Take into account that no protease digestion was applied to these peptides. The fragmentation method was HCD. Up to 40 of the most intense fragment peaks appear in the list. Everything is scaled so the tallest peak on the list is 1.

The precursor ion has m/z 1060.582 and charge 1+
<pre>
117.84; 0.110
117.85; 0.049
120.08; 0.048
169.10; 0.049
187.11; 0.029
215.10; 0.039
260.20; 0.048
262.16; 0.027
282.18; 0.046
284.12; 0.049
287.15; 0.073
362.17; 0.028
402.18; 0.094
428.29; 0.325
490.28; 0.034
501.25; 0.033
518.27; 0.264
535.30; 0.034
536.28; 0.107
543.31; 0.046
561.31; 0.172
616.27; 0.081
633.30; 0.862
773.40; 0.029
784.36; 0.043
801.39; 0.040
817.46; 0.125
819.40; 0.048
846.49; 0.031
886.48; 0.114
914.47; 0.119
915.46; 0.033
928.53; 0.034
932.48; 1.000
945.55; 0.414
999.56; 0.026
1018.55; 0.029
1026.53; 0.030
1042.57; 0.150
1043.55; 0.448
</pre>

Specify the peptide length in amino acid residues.
9 residues.

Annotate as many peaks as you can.
260.20 y2, 428.29 y4, 543.31 y5, 846.49 y7, 945.55 y8, 215.10 b2, 362.17 b3, 518.27 b4, 633.30 b5, 801.39 b7, 914.47 b8, 928.53 y8-NH3, 501.25 b4-NH3, 616.27 b5-NH3, 784.36 b7-NH3, 187.11 a2, 490.28 a4, 773.40 a7, 886.48 a8, 1042.57 p-H2O, 1043.55 p-NH3, 169.10 int PA, 282.18 int PAL, 284.12 int DPA, 120.08 imm F

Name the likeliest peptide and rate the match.
DVFRDPALK
Confidence: confident, 99%

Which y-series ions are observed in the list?
y2, y4, y5, y7 and y8.

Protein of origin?
Large ribosomal subunit protein eL27 (RPL27, P61353), residues 99 to 107.